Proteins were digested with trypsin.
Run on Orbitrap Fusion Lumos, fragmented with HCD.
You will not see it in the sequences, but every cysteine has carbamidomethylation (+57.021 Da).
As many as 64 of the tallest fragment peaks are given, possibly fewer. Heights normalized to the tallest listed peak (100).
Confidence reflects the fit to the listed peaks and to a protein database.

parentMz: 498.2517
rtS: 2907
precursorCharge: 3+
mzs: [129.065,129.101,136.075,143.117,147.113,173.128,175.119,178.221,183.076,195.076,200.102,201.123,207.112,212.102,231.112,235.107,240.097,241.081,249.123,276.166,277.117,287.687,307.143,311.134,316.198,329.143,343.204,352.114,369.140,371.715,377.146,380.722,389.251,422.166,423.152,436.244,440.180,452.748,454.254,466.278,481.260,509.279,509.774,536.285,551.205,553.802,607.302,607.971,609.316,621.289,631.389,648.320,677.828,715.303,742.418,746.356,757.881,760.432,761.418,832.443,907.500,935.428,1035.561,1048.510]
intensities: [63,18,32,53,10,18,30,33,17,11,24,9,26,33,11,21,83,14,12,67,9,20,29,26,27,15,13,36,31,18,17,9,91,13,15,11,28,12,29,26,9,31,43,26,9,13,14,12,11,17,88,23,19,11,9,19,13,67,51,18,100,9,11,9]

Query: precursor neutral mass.
1491.733 Da, from (m/z − 1.00728) × 3.

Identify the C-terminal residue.
That is arginine (R).

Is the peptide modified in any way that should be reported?
Yes. Modification entry: a diglycine remnant of ubiquitin on K8.

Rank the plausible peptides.
1) EQEAQFEK(+114.04)LTR (very strong, 99%)

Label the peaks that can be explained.
175.12 y1, 200.10 int. AQ, 240.10 b2-18, 241.08 b2-17, 249.12 int. FE-28, 276.17 y2, 277.12 int. FE, 311.13 int. QEA-18, 316.20 y4^2+, 329.14 int. QEA, 369.14 b3-18, 371.72 y5-18^2+, 380.72 y5^2+, 389.25 y3, 440.18 b4-18, 454.25 y6^2+, 509.28 y7-18^2+, 509.77 y7-17^2+, 553.80 y8^2+, 609.32 y9-18^2+, 631.39 y4, 715.30 b6-18, 742.42 y5-18, 760.43 y5, 907.50 y6, 1035.56 y7

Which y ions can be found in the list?
y1, y2, y3, y4, y5, y6, y7 and y8.

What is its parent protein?
Catenin delta-1 (CTNND1, O60716), residues 18 to 28.

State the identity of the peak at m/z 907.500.
m/z 907.500 corresponds to y6, i.e. the last 6 residues (FEKLTR), charge 1+.

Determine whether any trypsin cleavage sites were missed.
No.